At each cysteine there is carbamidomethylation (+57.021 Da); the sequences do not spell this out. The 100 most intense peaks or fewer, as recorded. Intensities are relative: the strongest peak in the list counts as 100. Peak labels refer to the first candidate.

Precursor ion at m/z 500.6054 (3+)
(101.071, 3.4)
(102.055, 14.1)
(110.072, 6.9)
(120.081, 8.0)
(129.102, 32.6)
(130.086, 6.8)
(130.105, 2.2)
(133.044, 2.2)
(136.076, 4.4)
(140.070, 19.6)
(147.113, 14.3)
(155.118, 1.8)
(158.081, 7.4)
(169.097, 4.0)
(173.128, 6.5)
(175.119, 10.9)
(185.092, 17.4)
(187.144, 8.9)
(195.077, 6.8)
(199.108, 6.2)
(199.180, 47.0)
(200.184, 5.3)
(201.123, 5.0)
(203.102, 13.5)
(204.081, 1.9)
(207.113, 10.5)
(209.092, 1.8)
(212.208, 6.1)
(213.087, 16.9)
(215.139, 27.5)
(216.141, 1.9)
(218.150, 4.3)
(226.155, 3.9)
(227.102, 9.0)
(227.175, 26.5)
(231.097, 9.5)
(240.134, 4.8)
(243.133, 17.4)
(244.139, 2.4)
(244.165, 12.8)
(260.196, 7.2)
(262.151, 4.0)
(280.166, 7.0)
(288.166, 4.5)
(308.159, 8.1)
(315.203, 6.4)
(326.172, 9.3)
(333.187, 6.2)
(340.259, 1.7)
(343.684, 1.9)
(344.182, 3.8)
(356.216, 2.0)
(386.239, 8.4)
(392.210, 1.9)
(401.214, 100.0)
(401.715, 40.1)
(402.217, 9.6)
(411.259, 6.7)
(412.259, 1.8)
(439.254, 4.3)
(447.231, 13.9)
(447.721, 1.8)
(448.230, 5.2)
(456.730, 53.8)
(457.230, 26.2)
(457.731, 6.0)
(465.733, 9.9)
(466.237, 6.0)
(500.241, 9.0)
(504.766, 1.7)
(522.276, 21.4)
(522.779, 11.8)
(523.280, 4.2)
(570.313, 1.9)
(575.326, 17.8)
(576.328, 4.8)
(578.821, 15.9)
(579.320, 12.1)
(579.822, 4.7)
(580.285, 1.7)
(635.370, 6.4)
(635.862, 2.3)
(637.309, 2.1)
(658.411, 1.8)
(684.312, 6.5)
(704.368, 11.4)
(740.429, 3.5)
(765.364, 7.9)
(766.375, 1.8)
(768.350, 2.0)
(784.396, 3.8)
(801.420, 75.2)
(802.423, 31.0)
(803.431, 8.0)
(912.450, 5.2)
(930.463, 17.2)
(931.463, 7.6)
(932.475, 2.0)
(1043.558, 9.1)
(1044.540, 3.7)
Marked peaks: 102.055 is a1 | 175.119 is y1 | 187.144 is int. TL-28 | 199.108 is int. EP-28 | 199.180 is int. LI-28 | 200.184 is int. LI-28 iso1 | 203.102 is a2 | 209.092 is int. EP-18 | 213.087 is b2-18 | 215.139 is int. TL | 216.141 is int. TL iso1 | 227.102 is int. EP | 227.175 is int. LI | 231.097 is b2 | 243.133 is int. IE | 244.139 is y2-18 | 262.151 is y2 | 288.166 is y5(2+) | 326.172 is b3-18 | 333.187 is y3 | 340.259 is int. LII | 343.684 is y6-18(2+) | 344.182 is b3 | 356.216 is int. IIE | 392.210 is y7-18(2+) | 401.214 is y7(2+) | 401.715 is y7(2+) iso1 | 402.217 is y7(2+) iso2 | 439.254 is b4-18 | 447.231 is y4 | 448.230 is y4 iso1 | 456.730 is y8-18(2+) | 457.230 is y8-18(2+) iso1 | 457.731 is y8-18(2+) iso2 | 465.733 is y8(2+) | 466.237 is y8(2+) iso1 | 522.276 is y9(2+) | 522.779 is y9(2+) iso1 | 523.280 is y9(2+) iso2 | 575.326 is y5 | 576.328 is y5 iso1 | 578.821 is y10(2+) | 579.320 is y10(2+) iso1 | 579.822 is y10(2+) iso2 | 704.368 is y6 | 784.396 is y7-17 | 801.420 is y7 | 802.423 is y7 iso1 | 803.431 is y7 iso2 | 912.450 is y8-18 | 930.463 is y8 | 931.463 is y8 iso1
Best match: ETLIIEPEKNASR - 0.99
PTMs: none
Chemical formula: C64H110N18O23
Precursor mass error: -3.2 ppm
Intensity explained: 72%
Source protein: Protein phosphatase 1 regulatory subunit 12A (Ppp1r12a, Q9DBR7)
Position in protein: 321-333
Observed mass: 1498.794 Da

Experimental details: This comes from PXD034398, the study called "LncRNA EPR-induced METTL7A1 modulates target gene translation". Taxon: Mus musculus. Protease used: trypsin. These spectra were measured on Q Exactive.